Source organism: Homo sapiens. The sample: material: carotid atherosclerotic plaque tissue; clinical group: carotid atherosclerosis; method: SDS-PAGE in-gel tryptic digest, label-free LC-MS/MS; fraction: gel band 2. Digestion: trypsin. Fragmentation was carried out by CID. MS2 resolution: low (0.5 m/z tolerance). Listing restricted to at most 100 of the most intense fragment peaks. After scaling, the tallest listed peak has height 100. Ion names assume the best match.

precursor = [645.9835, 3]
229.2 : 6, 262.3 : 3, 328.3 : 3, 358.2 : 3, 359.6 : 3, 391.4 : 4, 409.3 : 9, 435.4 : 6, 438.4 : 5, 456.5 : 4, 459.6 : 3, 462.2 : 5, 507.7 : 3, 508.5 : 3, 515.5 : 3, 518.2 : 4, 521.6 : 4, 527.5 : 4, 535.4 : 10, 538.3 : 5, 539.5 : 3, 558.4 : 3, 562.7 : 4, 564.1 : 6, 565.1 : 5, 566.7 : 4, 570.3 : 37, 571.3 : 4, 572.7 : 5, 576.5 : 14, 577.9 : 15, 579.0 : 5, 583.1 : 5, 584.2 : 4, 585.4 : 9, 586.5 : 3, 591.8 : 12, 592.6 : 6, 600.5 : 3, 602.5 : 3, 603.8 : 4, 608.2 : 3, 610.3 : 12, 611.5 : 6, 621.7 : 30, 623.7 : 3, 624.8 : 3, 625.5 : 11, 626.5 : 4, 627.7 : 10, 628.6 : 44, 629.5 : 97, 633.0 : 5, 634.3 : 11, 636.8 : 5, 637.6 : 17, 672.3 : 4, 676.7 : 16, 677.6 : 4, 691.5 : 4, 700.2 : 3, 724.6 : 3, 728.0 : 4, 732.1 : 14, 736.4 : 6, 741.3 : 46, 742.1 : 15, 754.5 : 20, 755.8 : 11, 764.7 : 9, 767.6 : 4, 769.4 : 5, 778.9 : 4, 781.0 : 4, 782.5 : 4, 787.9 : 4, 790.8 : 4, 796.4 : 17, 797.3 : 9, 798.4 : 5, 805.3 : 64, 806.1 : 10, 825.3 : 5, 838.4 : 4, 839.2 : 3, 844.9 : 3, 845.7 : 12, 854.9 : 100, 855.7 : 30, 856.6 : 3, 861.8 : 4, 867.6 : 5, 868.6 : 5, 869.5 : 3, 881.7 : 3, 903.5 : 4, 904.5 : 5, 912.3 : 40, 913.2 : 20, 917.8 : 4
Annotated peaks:
  262.3 y2 +SR
  409.3 y3 +F
  538.3 y4 +E
  625.5 y5 +S
  754.5 y6 +E
  576.5 y9(2+) +HFL
  676.7 y11(2+) +SI
  741.3 y12(2+) +E
  805.3 y13(2+) +Q
  854.9 y14(2+) +V
  570.3 y14(3+)
  912.3 y15(2+) +D
  328.3 b3 +IDV
  585.4 b5 +QE
  672.3 b6 +S
  535.4 b9(2+) +IHF
  591.8 b10(2+) +L
  764.7 b13(2+) +ESE
  586.5 b5 M+1
  626.5 y5 M+1
Best hit: IDVQESIHFLESEFSR
Posterior probability: 99%
Mods: none; Elemental formula: C86H130N22O29; Theoretical neutral mass: 1934.9374 Da; Precursor mass error: -4.5 ppm; Explained intensity: 40%; Cleavages seen: 13 of 15; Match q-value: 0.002; Protein: CD109 antigen (CD109, Q6YHK3); Organism: Homo sapiens; Measured neutral mass: 1934.929 Da